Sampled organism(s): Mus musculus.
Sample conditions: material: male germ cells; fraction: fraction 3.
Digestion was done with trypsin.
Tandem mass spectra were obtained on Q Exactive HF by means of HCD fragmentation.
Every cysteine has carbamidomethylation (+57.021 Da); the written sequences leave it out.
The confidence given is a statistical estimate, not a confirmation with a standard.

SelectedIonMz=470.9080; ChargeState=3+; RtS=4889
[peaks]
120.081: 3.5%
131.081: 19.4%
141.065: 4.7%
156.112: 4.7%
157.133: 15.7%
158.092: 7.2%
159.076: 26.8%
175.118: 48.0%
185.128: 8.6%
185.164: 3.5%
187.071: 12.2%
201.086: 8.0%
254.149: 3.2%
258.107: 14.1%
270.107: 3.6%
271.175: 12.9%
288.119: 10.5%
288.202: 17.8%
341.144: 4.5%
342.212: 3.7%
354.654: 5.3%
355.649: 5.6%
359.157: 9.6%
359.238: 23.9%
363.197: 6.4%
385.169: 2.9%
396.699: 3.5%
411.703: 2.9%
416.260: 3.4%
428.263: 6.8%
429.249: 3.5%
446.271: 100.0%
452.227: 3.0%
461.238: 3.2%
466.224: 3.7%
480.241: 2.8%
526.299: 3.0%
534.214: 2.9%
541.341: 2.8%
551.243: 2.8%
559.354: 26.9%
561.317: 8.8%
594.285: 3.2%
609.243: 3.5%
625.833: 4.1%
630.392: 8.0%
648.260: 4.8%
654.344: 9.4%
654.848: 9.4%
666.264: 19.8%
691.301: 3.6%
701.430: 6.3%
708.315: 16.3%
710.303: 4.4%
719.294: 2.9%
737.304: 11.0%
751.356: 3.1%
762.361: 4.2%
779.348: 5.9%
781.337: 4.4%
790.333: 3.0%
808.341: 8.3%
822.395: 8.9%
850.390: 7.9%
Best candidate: TGEAIVDAALSALR and an aluminium ion in place of three protons (+23.958 Da), position not fixed by the fragments
Confidence in the match: highly likely
Organism: Mus musculus
Precursor neutral mass: 1409.702 Da
Fragment matches:
175.118	y1
288.202	y2
359.238	y3
446.271	y4
559.354	y5
630.392	y6
701.430	y7
159.076	b2
288.119	b3
359.157	b4
781.337	b8
158.092	y1-NH3
271.175	y2-NH3
342.212	y3-NH3
428.263	y4-H2O
429.249	y4-NH3
541.341	y5-H2O
822.395	y8-H2O
411.703	y8-H2O^2
461.238	y9-H2O^2
141.065	b2-H2O
270.107	b3-H2O
341.144	b4-H2O
131.081	a2
157.133	int. AI-CO
185.128	int. AI
187.071	int. GE
201.086	int. EA
258.107	int. GEA